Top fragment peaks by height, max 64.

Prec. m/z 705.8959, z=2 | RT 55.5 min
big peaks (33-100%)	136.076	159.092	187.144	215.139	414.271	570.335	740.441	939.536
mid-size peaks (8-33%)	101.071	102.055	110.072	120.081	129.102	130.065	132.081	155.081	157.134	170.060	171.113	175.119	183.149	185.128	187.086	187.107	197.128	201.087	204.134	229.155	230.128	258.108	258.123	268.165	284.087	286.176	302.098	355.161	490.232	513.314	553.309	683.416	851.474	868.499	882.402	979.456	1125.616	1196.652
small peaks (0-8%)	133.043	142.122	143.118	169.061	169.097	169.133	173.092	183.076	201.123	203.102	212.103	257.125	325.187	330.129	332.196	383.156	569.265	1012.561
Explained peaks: 175.12 y1; 513.31 y4; 570.34 y5; 683.42 y6; 740.44 y7; 868.50 y8; 939.54 y9; 1125.62 y10; 1196.65 y11; 215.14 b2; 286.18 b3; 553.31 y5-NH3; 851.47 y8-NH3; 197.13 b2-H2O; 268.17 b3-H2O; 187.14 a2; 143.12 int GI-CO; 155.08 int GP; 157.13 int IA-CO; 171.11 int GI; 185.13 int IA; 230.13 int AW-CO; 257.13 int AQG; 258.12 int AW; 325.19 int GIGP; 101.07 immonium Q; 159.09 immonium W
Interpretation: TIAWAQGIGPLQR
Match confidence: 99%
Mods: none; Formula: C64H103N19O17; Theoretical neutral mass: 1409.7779 Da; Error: -0.5 ppm; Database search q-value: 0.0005; Protein: Polysaccharide pyruvyl transferase domain-containing protein (Synpcc7942_1529, Q31N10); Protein positions: 104-116; Taxon: Synechococcus elongatus; Order not fixed by the main ion series: T1-I2, P10-Q12

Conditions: Source organism: Synechococcus elongatus PCC 7942 = FACHB-805. Sample conditions: strain: PCC 7942; material: isolated thylakoid membranes; genotype: wild type; medium: BG11; treatment: growth light (40 µmol photons m-2 s-1); time: 14 days. The digestion used trypsin. The peptides were measured on Q Exactive.